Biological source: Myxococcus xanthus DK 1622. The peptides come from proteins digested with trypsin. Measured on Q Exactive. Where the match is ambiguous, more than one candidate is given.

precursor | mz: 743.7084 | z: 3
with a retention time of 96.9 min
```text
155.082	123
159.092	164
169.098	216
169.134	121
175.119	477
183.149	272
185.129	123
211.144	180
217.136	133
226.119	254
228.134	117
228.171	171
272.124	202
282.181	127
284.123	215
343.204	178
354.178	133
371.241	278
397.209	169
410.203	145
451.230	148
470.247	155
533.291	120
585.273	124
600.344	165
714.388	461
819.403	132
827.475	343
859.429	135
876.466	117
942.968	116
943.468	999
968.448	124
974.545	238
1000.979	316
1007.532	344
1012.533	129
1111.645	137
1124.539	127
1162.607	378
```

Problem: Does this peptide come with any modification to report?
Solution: Negative.

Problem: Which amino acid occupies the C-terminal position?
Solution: Arginine, R.

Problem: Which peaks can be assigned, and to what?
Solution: y1 +R (175.12), y3 +PV (371.24), y5 +TQ (600.34), y6 +N (714.39), y7 +I (827.48), y8 +F (974.55), y10 +GM (1162.61), b2 +PA (169.10), b3 +D (284.12), b4 +L (397.21), b10 (968.45), b12 +VG (1124.54), y16-H2O²⁺ (859.43), b9-H2O (819.40), internal PG (155.08), internal LP-CO (183.15), internal LP (211.14), internal QP (226.12), internal IN (228.13), internal PGAQ (354.18)

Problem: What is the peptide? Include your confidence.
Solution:
- PADLPGAQSMVGMFINTQPVR [99%]